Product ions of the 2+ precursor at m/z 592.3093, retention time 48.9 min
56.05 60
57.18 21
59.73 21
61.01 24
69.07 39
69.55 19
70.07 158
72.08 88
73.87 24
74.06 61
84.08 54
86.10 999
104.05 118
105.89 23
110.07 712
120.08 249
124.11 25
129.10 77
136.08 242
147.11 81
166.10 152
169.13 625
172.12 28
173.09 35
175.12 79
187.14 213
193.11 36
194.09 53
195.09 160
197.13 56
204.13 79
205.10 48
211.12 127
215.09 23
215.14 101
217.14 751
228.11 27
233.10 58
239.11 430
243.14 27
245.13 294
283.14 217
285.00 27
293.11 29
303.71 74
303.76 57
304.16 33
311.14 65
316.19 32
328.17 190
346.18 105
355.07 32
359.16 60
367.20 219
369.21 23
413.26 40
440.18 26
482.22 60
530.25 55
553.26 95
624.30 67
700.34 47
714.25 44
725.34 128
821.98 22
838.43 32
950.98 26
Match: IMTITAADYGK (90%)
PTMs: none
Calculated monoisotopic mass: 1182.5955 Da
Matched intensity: 52%
Bond coverage: 9 of 10
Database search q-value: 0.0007
Marked peaks:
74.06 imm. T
84.08 imm. K-NH3
86.10 imm. L/I
104.05 imm. M
129.10 y1-H2O
136.08 imm. Y
147.11 y1
173.09 int TA
187.14 int TI-CO
197.13 int TI-H2O
204.13 y2
205.10 int MT-CO
215.09 int MT-H2O
215.14 int TI
217.14 a2
233.10 int MT
245.13 b2
316.19 int TIT
328.17 b3-H2O
346.18 b3
359.16 int TAAD
367.20 y3
482.22 y4
553.26 y5
624.30 y6
725.34 y7
838.43 y8

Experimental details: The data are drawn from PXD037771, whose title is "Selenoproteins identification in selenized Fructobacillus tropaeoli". Sample origin: Fructobacillus tropaeoli. The sample: strain: CRL 2034; material: cell-free extract; medium: MRSf; time: 24 h growth; extract: size-exclusion chromatography selenium peak fraction, trypsin digest. For digestion, trypsin was used. Peptides were fragmented with HCD and the spectra were recorded on Q Exactive HF.